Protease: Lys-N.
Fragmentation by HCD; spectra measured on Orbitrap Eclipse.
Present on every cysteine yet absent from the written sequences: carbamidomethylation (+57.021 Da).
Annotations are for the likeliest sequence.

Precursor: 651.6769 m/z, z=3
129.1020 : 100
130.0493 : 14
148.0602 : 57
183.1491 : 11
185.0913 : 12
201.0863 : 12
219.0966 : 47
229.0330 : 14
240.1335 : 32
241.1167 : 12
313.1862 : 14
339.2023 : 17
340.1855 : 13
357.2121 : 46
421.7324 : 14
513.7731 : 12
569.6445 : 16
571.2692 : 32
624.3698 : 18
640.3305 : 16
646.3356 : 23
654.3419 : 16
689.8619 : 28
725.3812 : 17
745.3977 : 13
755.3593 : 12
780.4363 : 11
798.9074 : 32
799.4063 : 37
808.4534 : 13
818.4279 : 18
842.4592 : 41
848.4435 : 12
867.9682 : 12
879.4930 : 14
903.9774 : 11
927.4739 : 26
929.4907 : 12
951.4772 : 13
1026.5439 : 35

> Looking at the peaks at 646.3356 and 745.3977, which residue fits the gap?
Delta = 99.0621; match: valine (V) (residue mass 99.0684).

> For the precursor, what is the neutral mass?
By the relation M = (m/z − 1.00728) × 3, M is 1952.009 Da.

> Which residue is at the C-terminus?
That is glutamate (E).

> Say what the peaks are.
130.0493: y1-H2O+, 148.0602: y1+, 185.0913: int. PS, 201.0863: y2-H2O+, 219.0966: y2+, 240.1335: b2-H2O+, 241.1167: b2-NH3+, 313.1862: int. PSK, 339.2023: b3-H2O+, 340.1855: b3-NH3+, 357.2121: b3+, 421.7324: y8++, 513.7731: y10++, 571.2692: int. PSKEE, 624.3698: int. PVKAEV, 646.3356: y6+, 654.3419: b12++, 745.3977: y7+, 798.9074: y15++, 799.4063: y15++ iso1, 818.4279: b15++, 842.4592: y8+, 848.4435: y16++, 867.9682: b16++, 927.4739: b8+, 929.4907: y9+, 1026.5439: y10+

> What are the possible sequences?
KEVPSKEEPSPVKAEVAE [firm]